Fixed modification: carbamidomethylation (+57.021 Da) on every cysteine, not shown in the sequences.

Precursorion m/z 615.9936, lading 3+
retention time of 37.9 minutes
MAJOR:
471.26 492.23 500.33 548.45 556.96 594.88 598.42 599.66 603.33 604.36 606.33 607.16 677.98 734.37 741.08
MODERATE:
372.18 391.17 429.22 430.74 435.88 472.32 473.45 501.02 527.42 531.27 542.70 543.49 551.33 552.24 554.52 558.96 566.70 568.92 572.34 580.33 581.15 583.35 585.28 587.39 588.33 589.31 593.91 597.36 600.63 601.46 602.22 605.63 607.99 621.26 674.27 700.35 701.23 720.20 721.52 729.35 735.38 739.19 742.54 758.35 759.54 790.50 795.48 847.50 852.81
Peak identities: 606.33: y5; 734.37: y6; 847.50: y7; 739.19: y13++; 700.35: b6; 500.33: b9++; 556.96: b10++; 735.38: y6 isotope
Proposed peptide: KQLNDTLDAIKDSTQR
How sure: 0.99
Competing matches: none close
Precursor mass error: -0.1 ppm; Share of listed intensity explained: 25%; Backbone bonds with an ion: 5 of 15; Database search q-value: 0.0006; From protein: Transmembrane emp24 domain-containing protein 6 (Tmed6, Q9CQG0); Position in protein: 153-168; Taxon: Mus musculus; Order not shown by the fragments: K1-L3, N4-T6, L7-A9, D12-R16

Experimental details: Organism(s): Mus musculus. Recorded for this sample: strain: C57BL/6J; material: soleus muscle; treatment: hypergravity. The proteins underwent trypsin digestion. Acquisition instrument: LTQ Orbitrap Elite. The fragment scans are low resolution (about ±0.5 m/z).